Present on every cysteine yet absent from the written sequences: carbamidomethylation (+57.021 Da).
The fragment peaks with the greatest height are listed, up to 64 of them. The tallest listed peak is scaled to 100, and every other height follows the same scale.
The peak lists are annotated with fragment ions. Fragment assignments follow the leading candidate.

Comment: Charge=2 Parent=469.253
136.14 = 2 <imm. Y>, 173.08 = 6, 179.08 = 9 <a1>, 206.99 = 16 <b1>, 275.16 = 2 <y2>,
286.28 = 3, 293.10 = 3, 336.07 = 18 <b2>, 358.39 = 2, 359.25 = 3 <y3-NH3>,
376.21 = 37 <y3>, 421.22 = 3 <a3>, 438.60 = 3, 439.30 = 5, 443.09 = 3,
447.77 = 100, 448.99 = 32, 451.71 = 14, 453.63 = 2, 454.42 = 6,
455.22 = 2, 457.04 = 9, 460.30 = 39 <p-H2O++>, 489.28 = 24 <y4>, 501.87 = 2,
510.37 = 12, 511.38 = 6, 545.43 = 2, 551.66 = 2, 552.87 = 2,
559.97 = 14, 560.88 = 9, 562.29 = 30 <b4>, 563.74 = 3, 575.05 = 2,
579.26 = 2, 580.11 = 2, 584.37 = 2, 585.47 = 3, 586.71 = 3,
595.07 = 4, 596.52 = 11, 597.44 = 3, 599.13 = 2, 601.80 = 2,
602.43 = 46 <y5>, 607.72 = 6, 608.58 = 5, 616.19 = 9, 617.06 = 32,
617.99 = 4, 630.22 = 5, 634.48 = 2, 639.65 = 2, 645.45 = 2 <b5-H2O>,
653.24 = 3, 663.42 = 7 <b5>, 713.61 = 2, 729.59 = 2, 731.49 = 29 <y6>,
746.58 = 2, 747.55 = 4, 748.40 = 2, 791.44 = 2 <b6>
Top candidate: [Carbamyl]-YELLTQK (fairly confident)
Mods: carbamylation on the N-terminus | Intensity explained: 43% | Bonds covered: 6 of 6 | Source protein: Foldase protein PrsA (prsA, P24327) | Position in protein: 107-113 | Species: Bacillus subtilis | Neutral mass: 936.491 Da | Order taken from the database: none

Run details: Sample: Bacillus subtilis subsp. subtilis str. 168. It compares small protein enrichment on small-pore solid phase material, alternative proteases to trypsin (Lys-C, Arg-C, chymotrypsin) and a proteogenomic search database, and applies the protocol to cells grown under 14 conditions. Conditions of this sample: strain: 168 trp+; material: cells; extract: Lys-C digest; method: LTQ Orbitrap Elite, CID. Digestion was done with trypsin. Dissociation method: CID. Fragments were measured at unit resolution, so match them within 0.5 m/z.